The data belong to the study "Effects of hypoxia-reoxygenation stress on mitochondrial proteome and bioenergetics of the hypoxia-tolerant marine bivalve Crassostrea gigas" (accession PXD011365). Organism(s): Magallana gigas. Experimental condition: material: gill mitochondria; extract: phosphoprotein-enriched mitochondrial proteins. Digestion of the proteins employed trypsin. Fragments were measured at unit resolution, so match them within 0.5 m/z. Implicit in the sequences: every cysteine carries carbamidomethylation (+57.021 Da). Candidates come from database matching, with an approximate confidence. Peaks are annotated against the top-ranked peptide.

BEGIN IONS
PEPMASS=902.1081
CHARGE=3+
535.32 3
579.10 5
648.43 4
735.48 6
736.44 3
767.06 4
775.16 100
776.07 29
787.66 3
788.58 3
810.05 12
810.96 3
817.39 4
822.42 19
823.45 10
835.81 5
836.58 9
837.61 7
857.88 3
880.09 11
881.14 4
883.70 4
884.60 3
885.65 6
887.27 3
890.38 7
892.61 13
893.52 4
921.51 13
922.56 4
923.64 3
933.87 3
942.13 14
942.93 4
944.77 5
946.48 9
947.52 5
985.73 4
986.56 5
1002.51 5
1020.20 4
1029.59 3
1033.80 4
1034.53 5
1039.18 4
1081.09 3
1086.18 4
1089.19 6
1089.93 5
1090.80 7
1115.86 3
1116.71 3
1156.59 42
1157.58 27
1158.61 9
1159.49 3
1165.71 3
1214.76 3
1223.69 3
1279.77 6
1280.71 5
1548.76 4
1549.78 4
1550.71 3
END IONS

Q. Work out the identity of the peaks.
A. 535.32 y4+; 648.43 y5+; 735.48 y6+; 822.42 y7+; 921.51 y8+; 1034.53 y9+; 1548.76 y13+; 775.16 y13++; 880.09 y15++; 817.39 b6+; 946.48 b7+; 1156.59 b9+; 892.61 b14++; 942.13 b15++; 1165.71 b19++; 736.44 y6+ 13C; 823.45 y7+ 13C; 922.56 y8+ 13C; 947.52 b7+ 13C; 1157.58 b9+ 13C; 1549.78 y13+ 13C

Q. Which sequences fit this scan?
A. FHLQYQEPIPCEQLVSSLCDLK (confidence 99%)